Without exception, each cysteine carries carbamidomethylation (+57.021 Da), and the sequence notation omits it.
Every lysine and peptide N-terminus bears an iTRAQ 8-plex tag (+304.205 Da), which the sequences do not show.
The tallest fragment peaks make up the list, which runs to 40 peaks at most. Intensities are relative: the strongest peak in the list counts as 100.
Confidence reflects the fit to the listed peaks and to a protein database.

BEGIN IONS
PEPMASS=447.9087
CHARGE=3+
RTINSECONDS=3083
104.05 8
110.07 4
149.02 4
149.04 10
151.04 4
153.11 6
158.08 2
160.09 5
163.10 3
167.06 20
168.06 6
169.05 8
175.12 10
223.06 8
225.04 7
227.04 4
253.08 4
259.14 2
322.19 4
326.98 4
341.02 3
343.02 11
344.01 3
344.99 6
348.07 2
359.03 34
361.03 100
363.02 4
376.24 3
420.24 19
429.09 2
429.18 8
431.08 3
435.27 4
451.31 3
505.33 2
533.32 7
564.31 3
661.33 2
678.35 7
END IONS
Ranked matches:
- DLMNEIFR | 99%
Modified residues: only the fixed ones
Theoretical neutral mass: 1340.7065 Da
Backbone bonds with an ion: 7 of 7
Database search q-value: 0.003
From protein: Uncharacterized protein (C7M84_015839, A0A3R7SLQ6)
Protein positions: 160-167
Organism: Penaeus vannamei
Measured neutral mass: 1340.704 Da
Residues whose order the peaks leave open: none
Peaks accounted for: {"b1": 420.24, "y1": 175.12, "imm M": 104.05, "b2": 533.32, "y5": 678.35, "y3": 435.27, "y2": 322.19, "y4": 564.31, "a2": 505.33, "y5-NH3": 661.33}

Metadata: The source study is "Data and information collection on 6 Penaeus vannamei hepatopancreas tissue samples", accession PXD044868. The origin of the sample is Penaeus vannamei. The peptides result from digestion with trypsin. Instrument | Q Exactive HF.